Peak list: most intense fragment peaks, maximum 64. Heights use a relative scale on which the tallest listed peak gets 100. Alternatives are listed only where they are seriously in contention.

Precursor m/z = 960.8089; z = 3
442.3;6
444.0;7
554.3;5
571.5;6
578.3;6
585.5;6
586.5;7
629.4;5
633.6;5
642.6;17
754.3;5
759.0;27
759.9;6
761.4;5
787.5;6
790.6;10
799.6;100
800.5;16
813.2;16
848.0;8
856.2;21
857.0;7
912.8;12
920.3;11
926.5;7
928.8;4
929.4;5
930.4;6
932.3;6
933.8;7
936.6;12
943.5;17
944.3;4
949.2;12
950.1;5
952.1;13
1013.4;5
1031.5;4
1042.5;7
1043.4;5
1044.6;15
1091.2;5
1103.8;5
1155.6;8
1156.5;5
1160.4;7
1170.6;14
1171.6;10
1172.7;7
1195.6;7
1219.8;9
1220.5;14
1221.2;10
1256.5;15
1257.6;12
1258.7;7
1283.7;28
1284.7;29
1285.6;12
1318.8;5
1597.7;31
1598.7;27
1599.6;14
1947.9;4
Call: KMAIQQSAALQIPDEPEENSEEPVAR, good, 90%
PTMs: none
Theoretical neutral mass: 2879.3971 Da
Precursor error: +2.7 ppm
Explained intensity: 48%
Cleavages seen: 6 of 25
Neutral mass: 2879.405 Da
Peak assignments:
442.3: y4
1256.5: y11
1597.7: y14
799.6: y14^2
856.2: y15^2
920.3: y16^2
929.4: b9
1042.5: b10
1170.6: b11
1283.7: b12
642.6: b12^2
813.2: b15^2
1220.5: b22^2
1013.4: y9-NH3
790.6: y14-H2O^2
1043.4: b10 iso1
1171.6: b11 iso1
1257.6: y11 iso1
1598.7: y14 iso1

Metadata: The analysed material came from Magallana gigas. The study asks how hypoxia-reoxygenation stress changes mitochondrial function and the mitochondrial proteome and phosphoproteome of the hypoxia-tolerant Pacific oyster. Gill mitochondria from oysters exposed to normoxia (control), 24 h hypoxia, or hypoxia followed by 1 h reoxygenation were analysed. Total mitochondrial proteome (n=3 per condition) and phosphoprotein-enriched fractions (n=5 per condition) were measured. The sample: material: gill mitochondria; extract: phosphoprotein-enriched mitochondrial proteins. Protease used: trypsin. Expect fragment mass errors of up to 0.5 m/z.